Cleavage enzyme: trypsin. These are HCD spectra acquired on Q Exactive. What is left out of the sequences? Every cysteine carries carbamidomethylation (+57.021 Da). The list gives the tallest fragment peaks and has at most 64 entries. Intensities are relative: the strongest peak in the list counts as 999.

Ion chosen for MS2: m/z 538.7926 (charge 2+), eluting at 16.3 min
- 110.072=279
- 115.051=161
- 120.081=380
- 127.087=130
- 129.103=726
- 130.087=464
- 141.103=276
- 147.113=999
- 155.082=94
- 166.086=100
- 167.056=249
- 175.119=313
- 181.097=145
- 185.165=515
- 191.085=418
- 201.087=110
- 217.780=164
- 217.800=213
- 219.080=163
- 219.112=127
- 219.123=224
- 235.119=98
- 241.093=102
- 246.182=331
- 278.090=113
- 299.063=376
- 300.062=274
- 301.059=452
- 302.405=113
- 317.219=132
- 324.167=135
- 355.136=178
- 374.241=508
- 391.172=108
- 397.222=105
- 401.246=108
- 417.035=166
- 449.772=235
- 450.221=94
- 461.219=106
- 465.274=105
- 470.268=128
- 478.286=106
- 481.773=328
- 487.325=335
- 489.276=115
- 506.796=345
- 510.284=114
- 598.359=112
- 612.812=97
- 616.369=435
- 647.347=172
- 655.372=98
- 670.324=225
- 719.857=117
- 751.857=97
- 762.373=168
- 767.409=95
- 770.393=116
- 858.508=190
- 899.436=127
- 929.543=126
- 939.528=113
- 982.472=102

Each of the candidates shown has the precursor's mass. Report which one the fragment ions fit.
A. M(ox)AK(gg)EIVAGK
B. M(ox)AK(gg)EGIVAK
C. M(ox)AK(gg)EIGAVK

Which one? C, M(ox)AK(gg)EIGAVK. The matched b and y ions number 9 for A, 9 for B and 11 for C.

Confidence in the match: 99%
Assignments: y(1)-H2O 129.103, y(1)-NH3 130.087, y(1) 147.113, b(2)-CH4SO 155.082, a(2) 191.085, b(2) 219.080, y(2) 246.182, y(3) 317.219, y(4) 374.241, b(3)-CH4SO 397.222, b(3) 461.219, y(8)++ 465.274, y(5) 487.325, precursor-CH4SO++ 506.796, y(6)-H2O 598.359, y(6) 616.369, b(7)-CH4SO 767.409, y(7) 858.508, y(8) 929.543